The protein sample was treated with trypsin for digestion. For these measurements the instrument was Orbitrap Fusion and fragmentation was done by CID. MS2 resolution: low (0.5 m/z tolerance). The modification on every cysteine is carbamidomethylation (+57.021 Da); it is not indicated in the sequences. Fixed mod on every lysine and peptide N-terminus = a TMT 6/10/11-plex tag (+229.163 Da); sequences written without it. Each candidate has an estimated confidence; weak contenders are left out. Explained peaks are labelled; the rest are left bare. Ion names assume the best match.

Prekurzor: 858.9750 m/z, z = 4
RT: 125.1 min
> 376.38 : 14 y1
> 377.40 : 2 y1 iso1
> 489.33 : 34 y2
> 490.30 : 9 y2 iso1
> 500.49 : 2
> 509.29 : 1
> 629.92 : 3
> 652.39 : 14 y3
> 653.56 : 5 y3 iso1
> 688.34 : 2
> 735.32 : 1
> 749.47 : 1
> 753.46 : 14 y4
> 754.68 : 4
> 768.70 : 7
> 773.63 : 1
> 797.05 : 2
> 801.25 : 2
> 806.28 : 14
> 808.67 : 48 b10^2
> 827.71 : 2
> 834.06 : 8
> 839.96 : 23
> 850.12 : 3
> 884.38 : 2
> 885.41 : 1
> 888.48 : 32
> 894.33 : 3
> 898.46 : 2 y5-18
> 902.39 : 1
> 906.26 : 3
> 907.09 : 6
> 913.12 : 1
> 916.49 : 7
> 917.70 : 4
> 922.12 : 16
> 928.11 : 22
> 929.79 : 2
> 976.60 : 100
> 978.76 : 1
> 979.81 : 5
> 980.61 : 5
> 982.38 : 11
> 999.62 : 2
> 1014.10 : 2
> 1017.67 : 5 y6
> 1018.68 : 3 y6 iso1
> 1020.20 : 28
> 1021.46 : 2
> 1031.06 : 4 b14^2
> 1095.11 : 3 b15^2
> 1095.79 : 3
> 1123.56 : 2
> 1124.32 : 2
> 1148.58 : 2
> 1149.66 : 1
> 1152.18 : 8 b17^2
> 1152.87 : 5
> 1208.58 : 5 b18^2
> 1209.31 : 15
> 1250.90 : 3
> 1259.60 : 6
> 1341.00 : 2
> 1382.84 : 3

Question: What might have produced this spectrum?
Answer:
#1 VVEEEESQVKPVFTEGGITYTYIK [99%]

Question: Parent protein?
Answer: Adaptor protein complex 1 (AP-1) (PAPYR_3422, A0ABQ8UMI6), residues 37 to 60.

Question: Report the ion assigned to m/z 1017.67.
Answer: What appears at m/z 1017.67 is y6, namely the last 6 residues (TYTYIK), charge 1+.